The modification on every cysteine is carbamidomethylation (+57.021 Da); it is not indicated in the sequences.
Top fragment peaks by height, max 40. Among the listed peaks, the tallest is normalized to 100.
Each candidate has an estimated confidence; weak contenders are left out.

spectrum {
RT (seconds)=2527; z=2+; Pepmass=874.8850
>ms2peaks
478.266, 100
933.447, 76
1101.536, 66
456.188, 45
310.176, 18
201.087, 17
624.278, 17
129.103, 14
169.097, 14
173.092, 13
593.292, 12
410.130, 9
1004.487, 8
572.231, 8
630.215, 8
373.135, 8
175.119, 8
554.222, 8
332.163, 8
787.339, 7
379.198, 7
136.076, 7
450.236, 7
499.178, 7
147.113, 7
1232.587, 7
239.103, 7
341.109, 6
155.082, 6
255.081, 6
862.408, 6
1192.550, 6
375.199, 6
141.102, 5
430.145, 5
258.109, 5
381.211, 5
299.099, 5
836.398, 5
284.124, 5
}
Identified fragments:
147.113	y1 +K
310.176	y2 +Y
381.211	y3 +A
478.266	y4 +P
593.292	y5 +D
836.398	y7 +GW
933.447	y8 +P
1004.487	y9 +A
1101.536	y10 +P
1232.587	y11 +M
201.087	b2 +AE
258.109	b3 +G
373.135	b4 +D
129.103	y1-H2O
499.178	b6-H2O
630.215	b7-H2O
173.092	a2
141.102	int. PA-CO
155.082	int. PG
169.097	int. PA
284.124	int. DPA
332.163	int. PAY
456.188	int. PGWD
624.278	int. PAPGWD
136.076	Imm-Y
Possible identities:
#1 AEGDGSMPAPGWDPAYK | 99%
Error: +2.4 ppm | Intensity explained: 83% | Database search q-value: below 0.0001 | Measured neutral mass: 1747.755 Da | Order not shown by the fragments: A1-E2, G5-S6, G11-W12

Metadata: The sample material stems from Streptomyces peucetius subsp. caesius. Digestion protease: trypsin. Spectra were recorded on Q Exactive HF using HCD fragmentation.